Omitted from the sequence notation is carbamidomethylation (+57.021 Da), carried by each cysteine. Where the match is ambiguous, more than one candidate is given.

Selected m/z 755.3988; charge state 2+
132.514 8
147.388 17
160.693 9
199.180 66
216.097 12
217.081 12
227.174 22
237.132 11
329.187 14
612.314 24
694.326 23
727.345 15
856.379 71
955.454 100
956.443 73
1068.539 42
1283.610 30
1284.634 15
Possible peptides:
  LINTLVEDGGHVDK	0.90
Modifications: none | Calculated mass: 1508.7835 Da | Backbone bonds with an ion: 6 of 13 | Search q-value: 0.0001 | Measured neutral mass: 1508.783 Da | Order not shown by the fragments: N3-T4, G9-K14
Identified fragments:
199.180 a2
216.097 int NT
227.174 b2
329.187 int INT
612.314 y6
727.345 y7
856.379 y8
955.454 y9
1068.539 y10
1283.610 y12

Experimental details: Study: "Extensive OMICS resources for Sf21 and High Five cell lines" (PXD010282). Species in the dataset: Spodoptera frugiperda and Trichoplusia ni. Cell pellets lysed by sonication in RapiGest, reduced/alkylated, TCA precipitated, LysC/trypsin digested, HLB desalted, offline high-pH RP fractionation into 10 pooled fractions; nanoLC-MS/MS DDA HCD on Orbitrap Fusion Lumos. Sample details: strain: High Five; material: cells; extract: tryptic peptides, high pH reversed-phase prefractionated; method: MaxQuant Andromeda peak list, HCD FTMS. Protease used: trypsin. These are deconvoluted peaks, so an ion of higher charge, the precursor included, can appear at its 1+ m/z.